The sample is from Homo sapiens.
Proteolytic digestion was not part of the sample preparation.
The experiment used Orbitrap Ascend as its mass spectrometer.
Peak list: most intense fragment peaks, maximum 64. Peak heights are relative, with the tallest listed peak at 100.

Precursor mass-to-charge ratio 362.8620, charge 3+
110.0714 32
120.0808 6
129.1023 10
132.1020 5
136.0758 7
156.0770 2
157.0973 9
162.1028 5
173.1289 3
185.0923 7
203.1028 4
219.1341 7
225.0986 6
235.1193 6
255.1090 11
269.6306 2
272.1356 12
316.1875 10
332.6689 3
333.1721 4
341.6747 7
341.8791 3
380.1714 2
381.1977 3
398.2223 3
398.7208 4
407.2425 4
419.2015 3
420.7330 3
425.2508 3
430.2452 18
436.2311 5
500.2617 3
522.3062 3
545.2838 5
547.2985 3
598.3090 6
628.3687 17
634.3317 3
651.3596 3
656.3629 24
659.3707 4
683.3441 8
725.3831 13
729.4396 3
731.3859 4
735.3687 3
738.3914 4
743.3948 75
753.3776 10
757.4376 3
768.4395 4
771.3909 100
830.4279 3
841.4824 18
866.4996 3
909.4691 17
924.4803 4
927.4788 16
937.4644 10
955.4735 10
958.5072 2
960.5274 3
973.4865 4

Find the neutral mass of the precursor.
1085.564 Da, the result of (m/z minus 1.00728) times 3.

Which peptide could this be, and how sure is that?
DRFKSHPSL, high

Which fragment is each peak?
132.1020: y1, 219.1341: y2, 316.1875: y3, 272.1356: b2, 419.2015: b3, 547.2985: b4, 634.3317: b5, 771.3909: b6, 955.4735: b8, 255.1090: b2-NH3, 753.3776: b6-H2O, 937.4644: b8-H2O, 743.3948: a6, 927.4788: a8, 500.2617: int. FKSH, 110.0714: H immonium, 120.0808: F immonium

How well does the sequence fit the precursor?
Error +2.2 ppm vs. calculated m/z 362.8612.

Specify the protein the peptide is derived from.
Plakophilin-4 (PKP4, Q99569), residues 1021 to 1029.

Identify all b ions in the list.
b2, b3, b4, b5, b6 and b8.